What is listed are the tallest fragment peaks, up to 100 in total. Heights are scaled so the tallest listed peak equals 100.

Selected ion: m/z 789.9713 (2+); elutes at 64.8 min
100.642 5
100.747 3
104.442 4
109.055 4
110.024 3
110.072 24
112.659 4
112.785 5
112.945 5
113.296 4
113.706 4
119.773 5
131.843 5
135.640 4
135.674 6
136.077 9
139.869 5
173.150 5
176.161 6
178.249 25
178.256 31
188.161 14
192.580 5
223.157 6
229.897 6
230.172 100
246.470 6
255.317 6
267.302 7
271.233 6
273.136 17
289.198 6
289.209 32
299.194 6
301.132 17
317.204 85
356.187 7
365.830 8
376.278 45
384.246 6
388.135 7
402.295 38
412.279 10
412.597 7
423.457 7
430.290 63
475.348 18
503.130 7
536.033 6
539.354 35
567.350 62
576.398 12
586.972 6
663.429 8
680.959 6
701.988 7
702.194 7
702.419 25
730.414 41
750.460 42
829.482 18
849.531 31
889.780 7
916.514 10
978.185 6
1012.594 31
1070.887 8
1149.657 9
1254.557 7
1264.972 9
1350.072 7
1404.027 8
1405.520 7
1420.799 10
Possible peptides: {"(tmt)-SIHYVSSTVK(tmt)": "secure, 99%"}
Modified residues: a TMT 6/10/11-plex tag on the N-terminus and a TMT 6/10/11-plex tag on K10; Theoretical neutral mass: 1577.9183 Da; Share of listed intensity explained: 69%; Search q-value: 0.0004; Species: Desulfitobacterium hafniense; Residues the ladder does not order: none
Ions assigned:
376.278 → y1
475.348 → y2
576.398 → y3
663.429 → y4
750.460 → y5
849.531 → y6
1012.594 → y7
1149.657 → y8
317.204 → b1
430.290 → b2
567.350 → b3
730.414 → b4
829.482 → b5
916.514 → b6
412.279 → b2-H2O
289.209 → a1
402.295 → a2
539.354 → a3
702.419 → a4
273.136 → int(HY-CO)
301.132 → int(HY)
110.072 → imm H
136.077 → imm Y
230.172 → whole tag

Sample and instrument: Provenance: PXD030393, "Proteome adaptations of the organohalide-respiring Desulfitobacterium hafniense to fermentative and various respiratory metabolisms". Source species: Desulfitobacterium hafniense DCB-2. The sample: strain: DCB-2; material: cells; extract: OFF-Gel peptide fraction; fraction: 12. The protein sample was treated with trypsin for digestion. Fragmentation: HCD; instrument: Orbitrap Fusion Lumos.